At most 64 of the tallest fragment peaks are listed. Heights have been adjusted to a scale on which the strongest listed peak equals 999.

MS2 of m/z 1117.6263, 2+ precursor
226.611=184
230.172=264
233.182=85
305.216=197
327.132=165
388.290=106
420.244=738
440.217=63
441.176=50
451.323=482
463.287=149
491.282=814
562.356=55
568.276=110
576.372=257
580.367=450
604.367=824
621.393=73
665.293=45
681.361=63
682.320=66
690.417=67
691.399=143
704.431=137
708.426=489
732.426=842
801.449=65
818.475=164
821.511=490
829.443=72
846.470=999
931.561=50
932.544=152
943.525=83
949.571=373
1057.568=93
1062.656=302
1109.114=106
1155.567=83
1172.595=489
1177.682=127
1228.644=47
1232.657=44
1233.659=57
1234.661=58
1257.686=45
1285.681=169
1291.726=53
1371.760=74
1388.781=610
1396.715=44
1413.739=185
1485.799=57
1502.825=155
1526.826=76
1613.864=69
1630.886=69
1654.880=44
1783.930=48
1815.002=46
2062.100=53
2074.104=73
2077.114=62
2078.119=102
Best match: [+304.2071]-DAIQNPNDIQLQEK[+304.2071], secure, 99%
Modified residues: a TMTpro tag on the N-terminus and a TMTpro tag on K14
Elemental formula: C84[13C]14H162N22[15N]4O32
Monoisotopic mass: 2233.2200 Da
Error: +8.1 ppm
Explained intensity: 89%
Bonds covered: 13 of 13
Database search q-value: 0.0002
Protein's organism: Mus musculus
Order not fixed by the main ion series: none
Peak identities:
846.470,b5
732.426,b4
604.367,b3
491.282,b2
420.244,b1
1388.781,y9
821.511,y4
708.426,y3
1172.595,b8
451.323,y1
580.367,y2
949.571,y5
1062.656,y6
576.372,a3
305.216,whole tag
1413.739,b10
1285.681,b9
327.132,int. PND
818.475,a5
1502.825,y10
932.544,y5-17
463.287,a2
691.399,y3-17
704.431,a4
1177.682,y7
568.276,int. PNDIQ
1109.114,p-17^2+
1057.568,b7
943.525,b6
1155.567,b8-17
1526.826,b11
1371.760,y9-17
829.443,b5-17
1613.864,y11-17
1630.886,y11
690.417,y3-18
440.217,int. PNDI
681.361,int. PNDIQL
1485.799,y10-17
562.356,y2-18
1291.726,y8
931.561,y5-18
441.176,int. NPND
1783.930,b13
1815.002,y13
1257.686,a9
1654.880,b12
1396.715,b10-17

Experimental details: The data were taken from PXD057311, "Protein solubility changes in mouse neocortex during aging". The sample was prepared from Mus musculus. Sample conditions: run type: fraction series; material: neocortex; fraction: basic pH fraction 54. Digest: trypsin. Peptides were fragmented with HCD and the spectra were recorded on Orbitrap Exploris 480.